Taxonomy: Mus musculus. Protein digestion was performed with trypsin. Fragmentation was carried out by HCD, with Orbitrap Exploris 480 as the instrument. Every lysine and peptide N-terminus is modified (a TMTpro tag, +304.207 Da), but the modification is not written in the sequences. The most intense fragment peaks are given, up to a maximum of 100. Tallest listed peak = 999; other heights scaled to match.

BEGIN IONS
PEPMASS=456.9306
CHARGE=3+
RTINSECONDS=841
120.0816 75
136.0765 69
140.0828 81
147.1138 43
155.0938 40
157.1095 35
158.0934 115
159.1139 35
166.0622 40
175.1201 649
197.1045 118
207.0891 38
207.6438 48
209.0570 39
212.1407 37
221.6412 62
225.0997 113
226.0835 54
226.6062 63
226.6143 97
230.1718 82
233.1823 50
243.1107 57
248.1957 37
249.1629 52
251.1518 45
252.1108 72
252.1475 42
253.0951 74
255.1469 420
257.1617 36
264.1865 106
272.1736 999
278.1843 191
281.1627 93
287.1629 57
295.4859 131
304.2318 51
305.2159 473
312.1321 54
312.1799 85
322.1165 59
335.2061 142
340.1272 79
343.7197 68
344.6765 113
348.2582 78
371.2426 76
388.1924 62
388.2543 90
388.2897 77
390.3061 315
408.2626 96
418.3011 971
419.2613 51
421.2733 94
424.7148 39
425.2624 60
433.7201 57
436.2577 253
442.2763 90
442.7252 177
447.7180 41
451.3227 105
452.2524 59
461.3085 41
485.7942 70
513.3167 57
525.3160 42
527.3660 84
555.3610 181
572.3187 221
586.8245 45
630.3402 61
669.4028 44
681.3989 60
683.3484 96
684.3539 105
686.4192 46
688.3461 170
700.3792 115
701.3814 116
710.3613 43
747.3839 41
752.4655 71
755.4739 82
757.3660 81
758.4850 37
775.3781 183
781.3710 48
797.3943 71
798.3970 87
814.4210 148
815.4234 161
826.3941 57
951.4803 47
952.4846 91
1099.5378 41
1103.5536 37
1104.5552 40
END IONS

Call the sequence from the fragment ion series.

The precursor ion (m/z 456.9306, charge 3+) has a neutral mass of 1367.770 Da.

The y ladder begins at 19.018 (water plus a proton) and is read from the C-terminus:
y1 175.1201: +156.1023 = R
y2 272.1736: +97.0535 = P
y3 371.2426: +99.0690 = V
y5 572.3187: +201.0761 = a gap consistent with N + S
y6 700.3792: +128.0605 = Q
y7 814.4210: +114.0418 = N
y8 951.4803: +137.0593 = H
From the last y ion up to MH+: 417.30 = L/I with the terminal +304.21

Here is the b series, read from the N-terminus and starting from a proton (1.007):
b1 418.3011: +417.2938 = L/I with the terminal +304.21
b2 555.3610: +137.0599 = H
b3 669.4028: +114.0418 = N

Result: LHNQ[gap 201.0761]VPR, incomplete where a mass is shown. Read L as L or I.

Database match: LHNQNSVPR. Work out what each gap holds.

Gap 201.0761 -> NS (201.075)
The whole peptide comes to 1367.759 Da, against 1367.770 measured.

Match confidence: confident, 99%
Assignments:
* 157.1095 = y1-H2O
* 158.0934 = y1-NH3
* 175.1201 = y1
* 243.1107 = NQ internal
* 252.1108 = HN internal
* 255.1469 = y2-NH3
* 272.1736 = y2
* 278.1843 = b2++
* 305.2159 = cleaved tag
* 335.2061 = b3++
* 371.2426 = y3
* 390.3061 = a1
* 418.3011 = b1
* 527.3660 = a2
* 555.3610 = b2
* 572.3187 = y5
* 669.4028 = b3
* 683.3484 = y6-NH3
* 700.3792 = y6
* 797.3943 = y7-NH3
* 814.4210 = y7
* 951.4803 = y8